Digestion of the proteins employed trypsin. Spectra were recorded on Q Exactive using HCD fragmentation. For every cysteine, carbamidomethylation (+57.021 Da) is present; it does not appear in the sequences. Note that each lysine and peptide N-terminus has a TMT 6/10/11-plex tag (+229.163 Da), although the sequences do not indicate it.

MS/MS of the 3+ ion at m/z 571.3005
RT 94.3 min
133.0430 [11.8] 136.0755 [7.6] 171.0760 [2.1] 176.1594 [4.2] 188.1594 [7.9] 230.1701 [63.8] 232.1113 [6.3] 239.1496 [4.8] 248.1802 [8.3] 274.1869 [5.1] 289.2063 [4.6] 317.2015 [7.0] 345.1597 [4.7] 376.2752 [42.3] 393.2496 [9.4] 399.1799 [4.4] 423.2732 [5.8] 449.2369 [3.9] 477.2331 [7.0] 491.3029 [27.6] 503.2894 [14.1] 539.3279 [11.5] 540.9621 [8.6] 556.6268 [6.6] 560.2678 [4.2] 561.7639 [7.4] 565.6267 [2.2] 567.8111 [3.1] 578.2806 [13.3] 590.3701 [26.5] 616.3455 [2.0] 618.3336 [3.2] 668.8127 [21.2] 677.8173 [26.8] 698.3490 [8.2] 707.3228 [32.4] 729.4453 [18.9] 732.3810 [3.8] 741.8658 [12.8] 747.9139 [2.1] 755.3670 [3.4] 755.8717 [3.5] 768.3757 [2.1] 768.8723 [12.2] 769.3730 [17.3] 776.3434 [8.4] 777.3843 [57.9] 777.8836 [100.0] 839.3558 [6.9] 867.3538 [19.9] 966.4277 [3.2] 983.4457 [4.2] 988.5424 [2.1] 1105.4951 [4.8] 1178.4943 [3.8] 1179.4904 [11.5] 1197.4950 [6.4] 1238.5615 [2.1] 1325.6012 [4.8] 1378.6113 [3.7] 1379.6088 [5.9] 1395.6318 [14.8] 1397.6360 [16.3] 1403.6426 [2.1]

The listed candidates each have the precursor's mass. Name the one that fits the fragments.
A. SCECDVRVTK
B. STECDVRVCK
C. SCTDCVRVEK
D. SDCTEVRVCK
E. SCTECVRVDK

Result: E, SCTECVRVDK. Match counts for b and y ions: 6 for A, 6 for B, 8 for C, 4 for D and 16 for E.

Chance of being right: 99%
Interpreted peaks: 376.28 (y1 +K) | 491.30 (y2 +D) | 590.37 (y3 +V) | 423.27 (y5(2+) +VR) | 503.29 (y6(2+) +C) | 567.81 (y7(2+) +E) | 618.33 (y8(2+) +T) | 698.35 (y9(2+) +C) | 317.20 (b1 +S) | 477.23 (b2 +C) | 578.28 (b3 +T) | 707.32 (b4 +E) | 867.35 (b5 +C) | 966.43 (b6 +V) | 561.76 (b7(2+) +R) | 668.81 (b9(2+) +VD) | 729.45 (y4-NH3) | 988.54 (y6-NH3) | 560.27 (b3-H2O) | 1105.50 (b7-NH3) | 289.21 (a1) | 449.24 (a2) | 839.36 (a5) | 565.63 (parent-NH3(3+)) | 133.04 (immonium C(cam)) | 230.17 (cleaved tag)